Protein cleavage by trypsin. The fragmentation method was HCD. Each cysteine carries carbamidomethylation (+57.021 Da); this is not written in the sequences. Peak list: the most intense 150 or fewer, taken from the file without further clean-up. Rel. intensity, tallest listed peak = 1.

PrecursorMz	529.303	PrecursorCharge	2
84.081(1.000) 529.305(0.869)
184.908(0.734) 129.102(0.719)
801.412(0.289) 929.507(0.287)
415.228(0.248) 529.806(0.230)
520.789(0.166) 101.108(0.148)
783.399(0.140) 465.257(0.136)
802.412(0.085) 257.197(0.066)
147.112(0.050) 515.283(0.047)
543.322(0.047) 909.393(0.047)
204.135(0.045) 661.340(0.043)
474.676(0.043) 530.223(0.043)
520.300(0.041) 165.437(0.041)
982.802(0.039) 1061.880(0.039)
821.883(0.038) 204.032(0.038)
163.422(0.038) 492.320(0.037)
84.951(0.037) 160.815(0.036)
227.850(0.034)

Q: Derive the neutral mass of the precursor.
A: 1056.591 Da; that is (m/z − 1.00728) times 2.

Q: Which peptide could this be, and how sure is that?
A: KKEEKPNGK
Chance of being right: 99%
Next best: none close

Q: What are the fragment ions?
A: Imm-K-NH3 (84.081), a1 (101.108), y1-H2O (129.102), y1 (147.112), y2 (204.135), b2 (257.197), y4 (415.228), y8^2 (465.257), b4 (515.283), precursor-H2O^2 (520.300), precursor-NH3^2 (520.789), precursor^2 (529.305), precursor^2 13C (529.806), y5 (543.322), y7-H2O (783.399), y7 (801.412), y7 13C (802.412), y8 (929.507)

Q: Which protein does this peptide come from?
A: Ribosome-binding protein 1 (RRBP1, Q9P2E9), residues 74 to 82.

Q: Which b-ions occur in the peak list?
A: b2 and b4.

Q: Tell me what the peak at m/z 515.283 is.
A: The peak at m/z 515.283 is the ion b4, which here means the first 4 residues (KKEE), charge 1+.

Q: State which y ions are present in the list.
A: y1, y2, y4, y5, y7 and y8.